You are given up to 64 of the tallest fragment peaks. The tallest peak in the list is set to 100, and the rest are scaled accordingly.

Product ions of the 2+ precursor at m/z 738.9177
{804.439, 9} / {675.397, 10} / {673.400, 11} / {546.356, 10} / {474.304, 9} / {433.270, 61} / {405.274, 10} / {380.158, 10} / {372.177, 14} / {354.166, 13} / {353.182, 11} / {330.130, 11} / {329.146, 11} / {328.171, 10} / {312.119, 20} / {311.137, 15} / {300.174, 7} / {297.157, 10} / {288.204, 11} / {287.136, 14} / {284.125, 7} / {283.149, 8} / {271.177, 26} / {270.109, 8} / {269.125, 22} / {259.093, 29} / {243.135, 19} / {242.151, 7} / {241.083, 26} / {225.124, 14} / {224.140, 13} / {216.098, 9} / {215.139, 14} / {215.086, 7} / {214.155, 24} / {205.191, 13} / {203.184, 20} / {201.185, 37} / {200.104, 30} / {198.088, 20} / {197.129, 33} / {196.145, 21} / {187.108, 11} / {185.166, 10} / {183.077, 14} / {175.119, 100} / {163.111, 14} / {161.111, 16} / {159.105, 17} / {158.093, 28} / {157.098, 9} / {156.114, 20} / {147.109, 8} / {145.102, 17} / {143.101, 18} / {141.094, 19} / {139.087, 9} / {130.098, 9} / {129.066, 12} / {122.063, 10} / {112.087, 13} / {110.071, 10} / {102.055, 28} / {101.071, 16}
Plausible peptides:
* (+304.21)-QIEEAQSVLR - 99%
Elemental formula: C56[13C]7H109N18[15N]O21; Calculated mass: 1475.8251 Da; Explained intensity: 42%; Backbone bonds with an ion: 7 of 9; From protein: Solute carrier family 22 member 17 (Slc22a17, Q9P290); Location: 248-257; Precursor neutral mass: 1475.821 Da
Identified fragments:
{804.439, 9} = b4 / {675.397, 10} = b3 / {673.400, 11} = y6 / {546.356, 10} = b2 / {474.304, 9} = y4 / {433.270, 61} = b1 / {405.274, 10} = a1 / {380.158, 10} = ? / {372.177, 14} = internal IEE / {354.166, 13} = internal IEE-H2O / {353.182, 11} = ? / {330.130, 11} = internal EEA / {329.146, 11} = internal EAQ / {328.171, 10} = ? / {312.119, 20} = internal EEA-H2O / {311.137, 15} = internal EAQ-H2O / {300.174, 7} = ? / {297.157, 10} = ? / {288.204, 11} = y2 / {287.136, 14} = internal AQS / {284.125, 7} = ? / {283.149, 8} = ? / {271.177, 26} = y2-NH3 / {270.109, 8} = ? / {269.125, 22} = internal AQS-H2O / {259.093, 29} = ? / {243.135, 19} = ? / {242.151, 7} = ? / {241.083, 26} = ? / {225.124, 14} = ? / {224.140, 13} = ? / {216.098, 9} = ? / {215.139, 14} = ? / {215.086, 7} = ? / {214.155, 24} = ? / {205.191, 13} = ? / {203.184, 20} = ? / {201.185, 37} = ? / {200.104, 30} = ? / {198.088, 20} = ? / {197.129, 33} = ? / {196.145, 21} = ? / {187.108, 11} = ? / {185.166, 10} = ? / {183.077, 14} = ? / {175.119, 100} = y1 / {163.111, 14} = ? / {161.111, 16} = ? / {159.105, 17} = ? / {158.093, 28} = y1-NH3 / {157.098, 9} = ? / {156.114, 20} = ? / {147.109, 8} = ? / {145.102, 17} = ? / {143.101, 18} = ? / {141.094, 19} = ? / {139.087, 9} = ? / {130.098, 9} = ? / {129.066, 12} = ? / {122.063, 10} = ? / {112.087, 13} = Imm-R-NH3 / {110.071, 10} = ? / {102.055, 28} = Imm-E / {101.071, 16} = Imm-Q

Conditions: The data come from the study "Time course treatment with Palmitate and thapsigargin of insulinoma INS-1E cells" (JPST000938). The sample was obtained from Rattus rattus. Recorded for this sample: material: INS-1E insulinoma cells; strain: INS-1E. Proteins were proteolysed with trypsin. The fragmentation method was HCD, and the measurements were made on LTQ Orbitrap Velos.